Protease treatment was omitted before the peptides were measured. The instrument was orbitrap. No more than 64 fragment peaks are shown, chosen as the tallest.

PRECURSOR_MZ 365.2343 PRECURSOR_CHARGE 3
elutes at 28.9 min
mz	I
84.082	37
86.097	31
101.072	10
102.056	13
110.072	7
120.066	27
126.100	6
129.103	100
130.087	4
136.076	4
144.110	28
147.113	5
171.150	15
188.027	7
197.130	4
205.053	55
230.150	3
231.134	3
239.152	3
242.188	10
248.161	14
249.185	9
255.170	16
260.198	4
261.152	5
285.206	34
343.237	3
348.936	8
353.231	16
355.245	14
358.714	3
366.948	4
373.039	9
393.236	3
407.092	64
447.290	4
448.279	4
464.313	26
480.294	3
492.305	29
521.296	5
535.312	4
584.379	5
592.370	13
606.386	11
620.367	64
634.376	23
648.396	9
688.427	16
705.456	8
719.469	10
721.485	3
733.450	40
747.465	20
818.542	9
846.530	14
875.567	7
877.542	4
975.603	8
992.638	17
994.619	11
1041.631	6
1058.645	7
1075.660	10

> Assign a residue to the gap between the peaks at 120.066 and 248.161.
Gap: 128.095 | Match: lysine (K) | Residue mass: 128.095

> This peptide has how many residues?
Residue count: 9.

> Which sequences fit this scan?
VVRHQLLKT
Confidence: secure, 99%

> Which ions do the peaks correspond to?
84.082 imm(K-NH3), 86.097 imm(L/I), 101.072 imm(Q), 102.056 y1-H2O, 110.072 imm(H), 120.066 y1, 171.150 a2, 230.150 y2-H2O, 231.134 y2-NH3, 248.161 y2, 343.237 y3-H2O, 355.245 b3, 358.714 b6-NH3^2, 393.236 int(VRH), 448.279 y7^2, 464.313 a4, 492.305 b4, 521.296 int(VRHQ), 535.312 int(RHQL), 584.379 y5-H2O, 592.370 a5, 620.367 b5, 705.456 a6, 733.450 b6, 818.542 a7, 846.530 b7, 877.542 y7-H2O, 994.619 y8